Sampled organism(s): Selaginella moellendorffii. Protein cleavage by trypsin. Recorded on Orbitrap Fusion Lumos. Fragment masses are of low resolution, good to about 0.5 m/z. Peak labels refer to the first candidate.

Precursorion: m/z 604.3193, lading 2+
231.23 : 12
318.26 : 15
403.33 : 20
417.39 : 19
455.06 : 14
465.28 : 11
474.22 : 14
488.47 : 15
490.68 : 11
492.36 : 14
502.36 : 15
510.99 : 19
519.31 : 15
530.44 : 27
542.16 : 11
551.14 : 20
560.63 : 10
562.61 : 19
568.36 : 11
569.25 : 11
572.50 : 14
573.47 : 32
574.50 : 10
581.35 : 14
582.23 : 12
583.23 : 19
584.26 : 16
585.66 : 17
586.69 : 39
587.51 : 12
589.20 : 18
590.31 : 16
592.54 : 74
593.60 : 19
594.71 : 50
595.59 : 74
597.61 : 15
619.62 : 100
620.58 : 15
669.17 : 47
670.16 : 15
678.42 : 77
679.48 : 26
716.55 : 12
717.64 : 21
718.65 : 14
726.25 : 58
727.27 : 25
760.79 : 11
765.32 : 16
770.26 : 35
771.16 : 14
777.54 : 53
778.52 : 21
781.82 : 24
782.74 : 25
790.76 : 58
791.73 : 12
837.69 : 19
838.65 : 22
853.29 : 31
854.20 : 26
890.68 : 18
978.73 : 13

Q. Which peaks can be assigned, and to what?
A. 492.36 y5; 678.42 y7 +AD; 777.54 y8 +V; 519.31 y10^2 +FL; 530.44 b5; 716.55 b7 +AD; 403.33 a4; 502.36 a5; 318.26 y3 or b3; 890.68 y9 or b9; 595.59 precursor-18^2; 679.48 y7 isotope; 778.52 y8 isotope

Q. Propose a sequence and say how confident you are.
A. IGFLVADSSGNK (very strong, 99%)

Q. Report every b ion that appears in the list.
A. b5 and b7.